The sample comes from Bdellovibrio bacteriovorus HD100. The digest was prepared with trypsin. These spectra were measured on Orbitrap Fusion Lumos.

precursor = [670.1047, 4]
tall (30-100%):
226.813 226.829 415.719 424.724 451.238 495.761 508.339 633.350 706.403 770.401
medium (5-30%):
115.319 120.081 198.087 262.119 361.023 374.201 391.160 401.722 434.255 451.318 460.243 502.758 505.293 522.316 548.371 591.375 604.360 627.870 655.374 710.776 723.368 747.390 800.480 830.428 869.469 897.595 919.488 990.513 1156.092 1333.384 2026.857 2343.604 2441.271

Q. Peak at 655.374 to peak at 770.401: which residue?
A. The gap amounts to 115.027; the matching residue is aspartate (D) at residue mass 115.027.

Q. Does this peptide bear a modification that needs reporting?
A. Yes, report a TMTpro tag on the N-terminus, oxidation on M17 and a TMTpro tag on K19.

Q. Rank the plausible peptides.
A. (+304.21)-EAQNTAALLTTFNEVDM(+15.99)GK(+304.21)
Posterior probability: 99%

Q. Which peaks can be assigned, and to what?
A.
- y2, 508.34
- b3, 633.35
- y4, 770.40
- y4-CH4SO, 706.40
- y1, 451.32
- b4, 747.39
- b2, 505.29
- b7, 990.51
- b1, 434.26
- y3, 655.37
- y3-CH4SO, 591.38
- FNE internal, 391.16
- y5, 869.47
- F immonium, 120.08
- b5-H2O, 830.43

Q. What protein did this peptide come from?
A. Dihydrolipoyllysine-residue succinyltransferase component of 2-oxoglutarate dehydrogenase complex (sucB, Q6MJP1), residues 208 to 226.